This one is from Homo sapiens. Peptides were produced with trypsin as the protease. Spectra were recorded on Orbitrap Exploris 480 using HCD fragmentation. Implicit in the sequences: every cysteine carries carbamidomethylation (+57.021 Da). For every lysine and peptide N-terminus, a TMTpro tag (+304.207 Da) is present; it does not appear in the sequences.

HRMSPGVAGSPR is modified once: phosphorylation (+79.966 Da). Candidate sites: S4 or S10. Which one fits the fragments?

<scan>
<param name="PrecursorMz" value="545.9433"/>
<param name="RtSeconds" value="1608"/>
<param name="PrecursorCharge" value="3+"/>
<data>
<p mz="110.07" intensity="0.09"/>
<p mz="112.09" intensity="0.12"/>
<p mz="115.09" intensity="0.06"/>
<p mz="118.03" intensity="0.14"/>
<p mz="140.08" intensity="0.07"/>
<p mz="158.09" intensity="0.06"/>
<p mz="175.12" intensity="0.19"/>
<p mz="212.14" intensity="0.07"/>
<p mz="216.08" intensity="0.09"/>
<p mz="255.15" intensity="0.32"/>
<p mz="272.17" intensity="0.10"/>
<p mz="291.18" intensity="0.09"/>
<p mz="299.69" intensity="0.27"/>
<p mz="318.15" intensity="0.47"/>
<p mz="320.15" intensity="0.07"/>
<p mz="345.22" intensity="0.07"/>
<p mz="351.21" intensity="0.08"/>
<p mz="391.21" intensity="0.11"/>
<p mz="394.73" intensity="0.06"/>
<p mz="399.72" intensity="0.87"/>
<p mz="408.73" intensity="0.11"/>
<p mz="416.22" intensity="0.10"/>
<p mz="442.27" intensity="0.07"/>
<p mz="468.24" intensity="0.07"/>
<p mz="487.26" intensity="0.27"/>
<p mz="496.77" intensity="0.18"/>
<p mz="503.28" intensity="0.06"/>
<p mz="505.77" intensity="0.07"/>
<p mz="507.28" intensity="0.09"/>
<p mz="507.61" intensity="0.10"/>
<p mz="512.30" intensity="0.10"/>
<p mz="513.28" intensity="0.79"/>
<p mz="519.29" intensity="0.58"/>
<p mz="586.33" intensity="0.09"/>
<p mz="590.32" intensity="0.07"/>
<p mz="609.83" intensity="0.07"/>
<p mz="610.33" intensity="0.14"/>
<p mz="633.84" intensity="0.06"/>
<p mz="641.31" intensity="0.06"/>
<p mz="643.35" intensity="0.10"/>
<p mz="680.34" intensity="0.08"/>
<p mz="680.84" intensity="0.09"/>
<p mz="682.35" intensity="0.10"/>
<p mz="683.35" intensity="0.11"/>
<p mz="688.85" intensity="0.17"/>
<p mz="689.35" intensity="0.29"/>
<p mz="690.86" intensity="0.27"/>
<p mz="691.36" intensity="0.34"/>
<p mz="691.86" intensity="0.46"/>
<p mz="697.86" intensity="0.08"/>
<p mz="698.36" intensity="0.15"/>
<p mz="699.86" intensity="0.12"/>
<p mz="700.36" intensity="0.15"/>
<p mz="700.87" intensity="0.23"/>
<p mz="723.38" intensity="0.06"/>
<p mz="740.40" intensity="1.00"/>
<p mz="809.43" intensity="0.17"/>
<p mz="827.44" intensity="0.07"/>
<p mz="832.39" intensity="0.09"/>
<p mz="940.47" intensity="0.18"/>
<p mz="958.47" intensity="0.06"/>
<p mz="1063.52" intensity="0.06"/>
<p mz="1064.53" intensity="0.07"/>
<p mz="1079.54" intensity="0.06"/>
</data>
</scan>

When tested against y(4) at 416.22, y(5) at 487.26 and y(8) at 740.40, the placement at S4 holds and the placement at S10 does not. S4 bears the modification, and the peptide is HRMS[Phospho]PGVAGSPR.

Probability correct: 0.99
Marked peaks: y(1) 175.12; y(2) 272.17; y(4) 416.22; y(5) 487.26; y(6) 586.33; y(7) 643.35; y(8) 740.40; b(1) 442.27; b(2)²⁺ 299.69; y(1)-NH3 158.09; y(2)-NH3 255.15; y(8)-NH3 723.38; y(9)-H3PO4 809.43; y(10)-H3PO4 940.47; b(2)-NH3²⁺ 291.18; b(4)-H3PO4²⁺ 399.72; b(9)-H3PO4²⁺ 590.32; b(10)-H3PO4²⁺ 633.84; parent-H3PO4³⁺ 513.28; immonium H 110.07; immonium R-NH3 112.09